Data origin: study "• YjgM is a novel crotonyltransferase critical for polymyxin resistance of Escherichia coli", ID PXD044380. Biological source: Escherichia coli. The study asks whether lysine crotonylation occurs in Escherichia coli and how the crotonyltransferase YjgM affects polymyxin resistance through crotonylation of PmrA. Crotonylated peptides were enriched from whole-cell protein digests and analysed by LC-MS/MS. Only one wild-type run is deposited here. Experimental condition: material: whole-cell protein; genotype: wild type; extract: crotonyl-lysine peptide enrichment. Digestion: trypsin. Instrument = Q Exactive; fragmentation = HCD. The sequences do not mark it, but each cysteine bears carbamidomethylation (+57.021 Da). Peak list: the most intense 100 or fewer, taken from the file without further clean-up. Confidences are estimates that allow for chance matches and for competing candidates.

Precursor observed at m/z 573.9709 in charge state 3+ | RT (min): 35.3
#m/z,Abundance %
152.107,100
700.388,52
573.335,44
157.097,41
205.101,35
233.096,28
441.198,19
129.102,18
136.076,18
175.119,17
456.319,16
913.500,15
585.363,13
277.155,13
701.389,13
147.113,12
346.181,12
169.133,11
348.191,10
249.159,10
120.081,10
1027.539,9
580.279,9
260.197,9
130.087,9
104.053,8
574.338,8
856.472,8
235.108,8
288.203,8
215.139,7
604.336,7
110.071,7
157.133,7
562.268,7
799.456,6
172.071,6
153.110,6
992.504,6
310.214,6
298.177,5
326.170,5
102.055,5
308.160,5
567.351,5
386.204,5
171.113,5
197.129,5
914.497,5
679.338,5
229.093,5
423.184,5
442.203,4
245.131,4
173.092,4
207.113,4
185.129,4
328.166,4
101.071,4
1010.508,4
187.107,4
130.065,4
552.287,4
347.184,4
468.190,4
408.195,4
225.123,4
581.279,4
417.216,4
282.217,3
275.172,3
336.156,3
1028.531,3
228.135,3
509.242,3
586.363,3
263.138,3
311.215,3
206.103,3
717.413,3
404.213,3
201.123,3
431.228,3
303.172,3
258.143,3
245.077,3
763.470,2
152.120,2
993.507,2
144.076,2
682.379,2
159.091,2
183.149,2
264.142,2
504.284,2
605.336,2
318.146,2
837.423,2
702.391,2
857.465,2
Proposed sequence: TMLYAINGGVDEK[Crotonyl]LK - 99%
Modified residues: crotonylation on K13
Molecular formula: C77H126N18O24S
Monoisotopic mass: 1718.8913 Da
Precursor error: -0.3 ppm
Intensity explained: 46%
Bonds covered: 13 of 14
Protein match: Formate acetyltransferase 1 (pflB, P09373)
Location: 442-456
Taxon: Escherichia coli
Precursor neutral mass: 1718.891 Da
Assigned peaks:
| m/z | ion |
|---|---|
| 147.11 | y_1 +K |
| 260.20 | y_2 +L |
| 456.32 | y_3 +K[Crotonyl] |
| 585.36 | y_4 +E |
| 700.39 | y_5 +D |
| 799.46 | y_6 +V |
| 856.47 | y_7 +G |
| 913.50 | y_8 +G |
| 1027.54 | y_9 +N |
| 233.10 | b_2 +TM |
| 346.18 | b_3 +L |
| 509.24 | b_4 +Y |
| 580.28 | b_5 +A |
| 129.10 | y_1-H2O |
| 130.09 | y_1-NH3 |
| 567.35 | y_4-H2O |
| 682.38 | y_5-H2O |
| 1010.51 | y_9-NH3 |
| 328.17 | b_3-H2O |
| 562.27 | b_5-H2O |
| 205.10 | a_2 |
| 552.29 | a_5 |
| 229.09 | int. NGG |
| 348.19 | int. LYA |
| 408.20 | int. MLY |
| 423.18 | int. DEK[Crotonyl]-H2O |
| 441.20 | int. DEK[Crotonyl] |
| 102.06 | imm. E |
| 104.05 | imm. M |
| 136.08 | imm. Y |
| 206.10 | a_2 iso1 |
| 347.18 | b_3 iso1 |
| 442.20 | int. DEK[Crotonyl] iso1 |
| 581.28 | b_5 iso1 |
| 586.36 | y_4 iso1 |
| 701.39 | y_5 iso1 |
| 702.39 | y_5 iso2 |
| 914.50 | y_8 iso1 |